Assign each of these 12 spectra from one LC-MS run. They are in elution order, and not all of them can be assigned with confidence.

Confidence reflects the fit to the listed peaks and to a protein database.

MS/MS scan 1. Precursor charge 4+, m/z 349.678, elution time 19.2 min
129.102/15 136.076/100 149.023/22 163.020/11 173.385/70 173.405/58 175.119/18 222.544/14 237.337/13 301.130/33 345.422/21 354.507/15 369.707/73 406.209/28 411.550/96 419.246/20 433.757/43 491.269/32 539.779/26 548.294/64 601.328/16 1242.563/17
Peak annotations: 175.119: y1+ +R, 419.246: y3+ +PF, 369.707: y5++ +YR, 433.757: y6++ +K, 491.269: y7++ +D, 548.294: y8++ +N, 411.550: y9+++ +H, 301.130: b2+ +YH, 539.779: y8-NH3++, 345.422: p-NH3++++, 136.076: immonium Y
What it could be:
1. YHNDKYRPFR (0.99)

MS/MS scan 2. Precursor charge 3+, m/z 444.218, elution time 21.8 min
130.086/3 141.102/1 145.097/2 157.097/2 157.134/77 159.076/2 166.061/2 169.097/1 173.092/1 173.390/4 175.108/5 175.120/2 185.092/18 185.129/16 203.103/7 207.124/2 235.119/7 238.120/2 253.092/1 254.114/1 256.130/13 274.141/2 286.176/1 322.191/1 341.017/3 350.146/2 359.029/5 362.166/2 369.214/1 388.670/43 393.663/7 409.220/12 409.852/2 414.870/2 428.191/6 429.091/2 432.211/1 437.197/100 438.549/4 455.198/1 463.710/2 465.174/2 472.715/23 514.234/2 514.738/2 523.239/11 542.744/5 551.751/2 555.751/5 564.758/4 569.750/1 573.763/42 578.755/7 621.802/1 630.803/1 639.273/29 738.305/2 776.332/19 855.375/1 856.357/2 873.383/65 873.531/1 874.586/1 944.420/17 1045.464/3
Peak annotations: 175.120: y1+ +R, 322.191: y2+ +F, 409.220: y3+ +S, 639.273: y5+ +DD, 776.332: y6+ +H, 388.670: y6++, 873.383: y7+ +P, 437.197: y7++, 944.420: y8+ +A, 472.715: y8++, 1045.464: y9+ +T, 523.239: y9++, 573.763: y10++ +T, 185.129: b2+ +AI, 286.176: b3+ +T, 254.114: y4-NH3++, 855.375: y7-H2O+, 856.357: y7-NH3+, 428.191: y7-H2O++, 463.710: y8-H2O++, 514.234: y9-H2O++, 564.758: y10-H2O++, 369.214: b4-H2O+, 157.134: a2+, 141.102: int AP-CO, 145.097: int TA-CO, 169.097: int AP, 173.092: int TA, 175.108: int TT-CO, 185.092: int TT-H2O, 203.103: int TT, 207.124: int PH-CO, 235.119: int PH, 253.092: int HD, 256.130: int TTA-H2O, 274.141: int TTA, 350.146: int PHD, 465.174: int PHDD, 514.738: y9-H2O++ isotope
What it could be:
1. AITTAPHDDSFR (0.99)

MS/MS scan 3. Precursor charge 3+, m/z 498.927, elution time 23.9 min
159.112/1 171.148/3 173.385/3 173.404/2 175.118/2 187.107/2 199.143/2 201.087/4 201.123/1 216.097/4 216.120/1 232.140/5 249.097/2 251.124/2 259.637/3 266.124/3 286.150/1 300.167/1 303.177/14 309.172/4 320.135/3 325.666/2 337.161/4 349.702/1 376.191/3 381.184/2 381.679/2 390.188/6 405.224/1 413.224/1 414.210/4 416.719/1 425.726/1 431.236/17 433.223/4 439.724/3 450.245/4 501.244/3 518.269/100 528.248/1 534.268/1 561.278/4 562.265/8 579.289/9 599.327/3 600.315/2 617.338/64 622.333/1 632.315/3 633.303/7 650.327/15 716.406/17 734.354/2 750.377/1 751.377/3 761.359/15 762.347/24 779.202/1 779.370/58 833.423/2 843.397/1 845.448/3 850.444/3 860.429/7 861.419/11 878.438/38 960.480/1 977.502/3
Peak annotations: 175.118: y1+ +R, 232.140: y2+ +G, 303.177: y3+ +A, 431.236: y4+ +Q, 216.120: y4++, 518.269: y5+ +S, 259.637: y5++, 617.338: y6+ +V, 309.172: y6++, 716.406: y7+ +V, 845.448: y8+ +E, 266.124: b2+ +QH, 337.161: b3+ +A, 450.245: b4+ +L, 579.289: b5+ +E, 650.327: b6+ +A, 325.666: b6++, 779.370: b7+ +E, 390.188: b7++, 878.438: b8+ +V, 439.724: b8++, 977.502: b9+ +V, 632.315: b12++ +SQA, 286.150: y3-NH3+, 413.224: y4-H2O+, 414.210: y4-NH3+, 501.244: y5-NH3+, 251.124: y5-NH3++, 599.327: y6-H2O+, 600.315: y6-NH3+, 300.167: y6-H2O++, 349.702: y7-H2O++, 249.097: b2-NH3+, 320.135: b3-NH3+, 433.223: b4-NH3+, 561.278: b5-H2O+, 562.265: b5-NH3+, 633.303: b6-NH3+, 761.359: b7-H2O+, 762.347: b7-NH3+, 381.184: b7-H2O++, 381.679: b7-NH3++, 860.429: b8-H2O+, 861.419: b8-NH3+, 960.480: b9-NH3+, 622.333: a6+, 751.377: a7+, 850.444: a8+, 159.112: int VS-CO, 171.148: int VV-CO, 187.107: int VS, 199.143: int VV, 201.087: int EA, 216.097: int SQ
What it could be:
1. QHALEAEVVSQAGR (0.99)

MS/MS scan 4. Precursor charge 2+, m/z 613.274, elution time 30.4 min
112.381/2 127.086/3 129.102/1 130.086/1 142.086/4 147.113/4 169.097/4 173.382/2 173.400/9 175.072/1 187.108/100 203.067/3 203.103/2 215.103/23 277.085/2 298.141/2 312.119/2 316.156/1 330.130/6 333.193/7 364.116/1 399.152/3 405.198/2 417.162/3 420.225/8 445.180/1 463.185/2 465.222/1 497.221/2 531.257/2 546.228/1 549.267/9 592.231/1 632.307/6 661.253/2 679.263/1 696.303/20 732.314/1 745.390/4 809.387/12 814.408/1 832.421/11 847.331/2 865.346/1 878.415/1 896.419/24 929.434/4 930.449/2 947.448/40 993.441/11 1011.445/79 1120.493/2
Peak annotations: 147.113: y1+ +K, 333.193: y2+ +W, 420.225: y3+ +S, 549.267: y4+ +E, 696.303: y5+ +M(+15.99), 809.387: y6+ +L, 405.198: y6++, 896.419: y7+ +S, 1011.445: y8+ +D, 215.103: b2+ +DV, 330.130: b3+ +D, 417.162: b4+ +S, 129.102: y1-H2O+, 130.086: y1-NH3+, 531.257: y4-H2O+, 632.307: y5-CH4SO+, 745.390: y6-CH4SO+, 832.421: y7-CH4SO+, 878.415: y7-H2O+, 947.448: y8-CH4SO+, 993.441: y8-H2O+, 497.221: y8-H2O++, 312.119: b3-H2O+, 399.152: b4-H2O+, 187.108: a2+, 175.072: int DS-CO, 203.067: int DS, 277.085: int M(+15.99)E, 364.116: int M(+15.99)ES, 463.185: int DSLM(+15.99)
What it could be:
1. DVDSLM(+15.99)ESWK (0.99)

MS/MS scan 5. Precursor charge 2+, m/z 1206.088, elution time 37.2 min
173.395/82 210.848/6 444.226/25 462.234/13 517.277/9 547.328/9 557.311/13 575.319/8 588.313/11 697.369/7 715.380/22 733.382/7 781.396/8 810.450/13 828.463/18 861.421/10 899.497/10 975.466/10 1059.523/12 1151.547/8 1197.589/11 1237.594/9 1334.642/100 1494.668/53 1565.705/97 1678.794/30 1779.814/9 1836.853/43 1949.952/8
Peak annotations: 517.277: y6+, 588.313: y7+ +A, 861.421: y9+ +C(+57.02)L, 1237.594: y13+, 1334.642: y14+ +P, 1494.668: y15+ +C(+57.02), 1565.705: y16+ +A, 1678.794: y17+ +I, 1779.814: y18+ +T, 1836.853: y19+ +G, 1949.952: y20+ +I, 975.466: y20++, 462.234: b5+, 575.319: b6+ +I, 733.382: b8+ +GT, 444.226: b5-H2O+, 557.311: b6-H2O+, 715.380: b8-H2O+, 828.463: b9-H2O+, 899.497: b10-H2O+, 1059.523: b11-H2O+, 547.328: a6+, 1197.589: p-NH3++
What it could be:
1. SVFGAIGTIAC(+57.02)PSSTTC(+57.02)LAGGQGAK (0.90)

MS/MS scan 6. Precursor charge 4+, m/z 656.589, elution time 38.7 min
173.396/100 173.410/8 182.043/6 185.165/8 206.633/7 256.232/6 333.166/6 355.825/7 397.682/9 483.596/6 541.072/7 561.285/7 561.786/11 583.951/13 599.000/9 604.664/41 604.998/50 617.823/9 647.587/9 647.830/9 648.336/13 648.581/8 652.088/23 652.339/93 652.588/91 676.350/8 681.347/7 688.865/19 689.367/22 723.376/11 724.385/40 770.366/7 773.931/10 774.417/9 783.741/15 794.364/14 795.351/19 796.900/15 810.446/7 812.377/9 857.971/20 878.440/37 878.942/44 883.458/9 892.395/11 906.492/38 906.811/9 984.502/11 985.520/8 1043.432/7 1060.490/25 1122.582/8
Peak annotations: 770.366: y6+, 883.458: y7+ +L, 984.502: y8+ +T, 561.285: y9++ +H, 617.823: y10++ +L, 688.865: y12++ +AA, 724.385: y13++ +A, 773.931: y14++ +V, 857.971: y16++ +PA, 906.492: y17++ +P, 604.664: y17+++, 812.377: b7+, 333.166: b6-H2O++, 794.364: b7-H2O+, 795.351: b7-NH3+, 397.682: b7-H2O++, 892.395: b8-NH3+, 1060.490: b10-NH3+, 652.088: p-H2O++++, 652.339: p-NH3++++, 604.998: y17+++ isotope, 652.588: p-NH3++++ isotope, 689.367: y12++ isotope
What it could be:
1. QFNGVHEPPAVAAALHTLSHWNAR (0.90)

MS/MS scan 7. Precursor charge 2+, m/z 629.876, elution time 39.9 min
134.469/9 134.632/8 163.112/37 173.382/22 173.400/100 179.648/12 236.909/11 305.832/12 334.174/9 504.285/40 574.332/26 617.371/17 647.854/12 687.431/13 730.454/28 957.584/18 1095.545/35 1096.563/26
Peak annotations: 504.285: y4+, 617.371: y5+ +I, 730.454: y6+ +L, 957.584: y8+ +NL
What it could be:
1. STINLLIPM(+15.99)LK (0.90)

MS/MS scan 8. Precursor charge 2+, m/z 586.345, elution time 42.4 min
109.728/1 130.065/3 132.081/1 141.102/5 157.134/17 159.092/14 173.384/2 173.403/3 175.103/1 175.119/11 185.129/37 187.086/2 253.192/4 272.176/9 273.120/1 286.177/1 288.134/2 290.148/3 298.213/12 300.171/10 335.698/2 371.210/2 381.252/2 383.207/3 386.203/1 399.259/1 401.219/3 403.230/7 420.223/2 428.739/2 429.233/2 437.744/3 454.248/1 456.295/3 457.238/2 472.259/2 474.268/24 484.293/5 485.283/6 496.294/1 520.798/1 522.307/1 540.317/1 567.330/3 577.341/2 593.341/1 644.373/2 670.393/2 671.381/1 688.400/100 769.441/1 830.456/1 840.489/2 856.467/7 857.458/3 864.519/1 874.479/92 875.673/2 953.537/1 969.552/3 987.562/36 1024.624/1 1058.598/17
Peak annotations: 175.119: y1+ +R, 290.148: y2+ +D, 403.230: y3+ +L, 474.268: y4+ +A, 688.400: y6+ +TL, 874.479: y7+ +W, 437.744: y7++, 987.562: y8+ +L, 1058.598: y9+ +A, 185.129: b2+ +LA, 298.213: b3+ +L, 484.293: b4+ +W, 273.120: y2-NH3+, 386.203: y3-NH3+, 457.238: y4-NH3+, 670.393: y6-H2O+, 335.698: y6-H2O++, 856.467: y7-H2O+, 857.458: y7-NH3+, 428.739: y7-H2O++, 429.233: y7-NH3++, 969.552: y8-H2O+, 485.283: y8-H2O++, 520.798: y9-H2O++, 567.330: b5-H2O+, 157.134: a2+, 456.295: a4+, 577.341: p-H2O++, 272.176: int LW-CO, 286.177: int TLA, 288.134: int WT, 300.171: int LW, 371.210: int ALW, 383.207: int LWT-H2O, 399.259: int TLAL, 401.219: int LWT, 472.259: int ALWT, 159.092: immonium W
What it could be:
1. LALWTLALDR (0.99)

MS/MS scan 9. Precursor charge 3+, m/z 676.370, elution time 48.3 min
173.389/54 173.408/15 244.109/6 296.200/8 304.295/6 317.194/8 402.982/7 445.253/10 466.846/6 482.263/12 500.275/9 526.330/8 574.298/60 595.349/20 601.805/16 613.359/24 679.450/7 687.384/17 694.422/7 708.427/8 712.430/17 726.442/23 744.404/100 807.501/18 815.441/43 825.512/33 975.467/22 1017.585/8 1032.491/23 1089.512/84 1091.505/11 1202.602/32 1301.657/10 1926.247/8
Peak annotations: 317.194: y3+ +AAR, 445.253: y4+ +Q, 574.298: y5+ +E, 687.384: y6+ +I, 744.404: y7+ +G, 815.441: y8+ +A, 975.467: y9+ +C(+57.02), 1032.491: y10+ +G, 1089.512: y11+ +G, 1202.602: y12+ +L, 601.805: y12++, 1301.657: y13+ +V, 500.275: b5+, 613.359: b6+ +L, 726.442: b7+ +I, 825.512: b8+ +V, 296.200: b3-H2O+, 482.263: b5-H2O+, 595.349: b6-H2O+, 708.427: b7-H2O+, 807.501: b8-H2O+
What it could be:
1. ISLADLIVLGGC(+57.02)AGIEQAAR (0.99)

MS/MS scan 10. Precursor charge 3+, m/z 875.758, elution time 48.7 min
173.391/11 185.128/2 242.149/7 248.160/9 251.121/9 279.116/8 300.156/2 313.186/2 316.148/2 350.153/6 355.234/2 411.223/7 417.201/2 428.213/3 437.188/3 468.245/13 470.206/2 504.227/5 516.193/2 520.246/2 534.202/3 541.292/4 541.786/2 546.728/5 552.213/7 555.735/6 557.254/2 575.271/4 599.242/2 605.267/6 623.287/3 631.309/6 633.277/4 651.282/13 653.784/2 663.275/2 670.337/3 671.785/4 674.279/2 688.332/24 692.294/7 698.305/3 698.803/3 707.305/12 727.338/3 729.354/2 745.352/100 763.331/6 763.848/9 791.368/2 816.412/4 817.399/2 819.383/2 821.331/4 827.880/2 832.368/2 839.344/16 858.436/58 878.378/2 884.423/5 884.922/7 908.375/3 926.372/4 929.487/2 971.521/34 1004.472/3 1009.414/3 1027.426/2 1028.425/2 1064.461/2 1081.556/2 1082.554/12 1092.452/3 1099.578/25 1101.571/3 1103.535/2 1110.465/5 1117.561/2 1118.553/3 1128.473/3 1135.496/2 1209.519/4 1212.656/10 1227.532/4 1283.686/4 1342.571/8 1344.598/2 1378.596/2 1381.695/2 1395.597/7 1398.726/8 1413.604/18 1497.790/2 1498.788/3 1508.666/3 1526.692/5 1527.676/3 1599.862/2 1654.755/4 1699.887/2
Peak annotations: 248.160: y2+ +TK, 411.223: y3+ +Y, 468.245: y4+ +G, 631.309: y5+ +Y, 688.332: y6+ +G, 745.352: y7+ +G, 858.436: y8+ +L, 971.521: y9+ +L, 1099.578: y10+ +Q, 1212.656: y11+ +L, 1283.686: y12+ +A, 1398.726: y13+ +D, 1497.790: y14+ +V, 1699.887: y16+ +TT, 279.116: b2+ +MF, 350.153: b3+ +A, 437.188: b4+ +S, 552.213: b5+ +D, 651.282: b6+ +V, 839.344: b8+ +GM, 926.372: b9+ +S, 1027.426: b10+ +T, 1128.473: b11+ +T, 1227.532: b12+ +V, 1342.571: b13+ +D, 1413.604: b14+ +A, 1526.692: b15+ +L, 1654.755: b16+ +Q, 727.338: y7-H2O+, 1081.556: y10-H2O+, 1082.554: y10-NH3+, 541.292: y10-H2O++, 541.786: y10-NH3++, 1381.695: y13-NH3+, 534.202: b5-H2O+, 633.277: b6-H2O+, 821.331: b8-H2O+, 908.375: b9-H2O+, 1009.414: b10-H2O+, 1110.465: b11-H2O+, 1209.519: b12-H2O+, 1395.597: b14-H2O+, 1508.666: b15-H2O+, 251.121: a2+, 623.287: a6+, 185.128: int AL, 242.149: int LQ, 300.156: int DAL, 313.186: int ALQ, 316.148: int TVD, 355.234: int LQL, 417.201: int TTVD, 428.213: int DALQ, 1028.425: b10+ isotope, 1498.788: y14+ isotope
What it could be:
1. MFASDVGMSTTVDALQLLGGYGYTK (0.99)

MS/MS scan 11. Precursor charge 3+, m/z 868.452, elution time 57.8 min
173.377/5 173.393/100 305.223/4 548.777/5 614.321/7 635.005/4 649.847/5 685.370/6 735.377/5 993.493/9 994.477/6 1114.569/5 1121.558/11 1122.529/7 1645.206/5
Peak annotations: 993.493: y9+, 1121.558: y11+ +GA, 1114.569: b10+
What it could be:
1. MLGNQEIQSLIAAIGAGVGEEFDIK (0.60)

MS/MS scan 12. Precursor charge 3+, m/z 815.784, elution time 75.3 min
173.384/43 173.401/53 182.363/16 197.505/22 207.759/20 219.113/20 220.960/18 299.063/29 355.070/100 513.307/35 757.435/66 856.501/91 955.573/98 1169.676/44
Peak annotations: 757.435: y7+, 856.501: y8+ +V, 955.573: y9+ +V, 1169.676: y11+ +DV, 513.307: b5+
What it could be:
1. IINTAIDTYGTLDVVVNNAGILR (0.60)

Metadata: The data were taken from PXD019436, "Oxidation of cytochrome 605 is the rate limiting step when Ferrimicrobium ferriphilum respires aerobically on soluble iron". Organism: Ferrimicrobium acidiphilum DSM 19497. Recorded for this sample: run type: fraction series; strain: DSM 19497; material: cells; fraction: basic reverse phase fraction 05. Peptides were generated by digestion with trypsin. How were the spectra acquired? On Orbitrap Fusion, using HCD.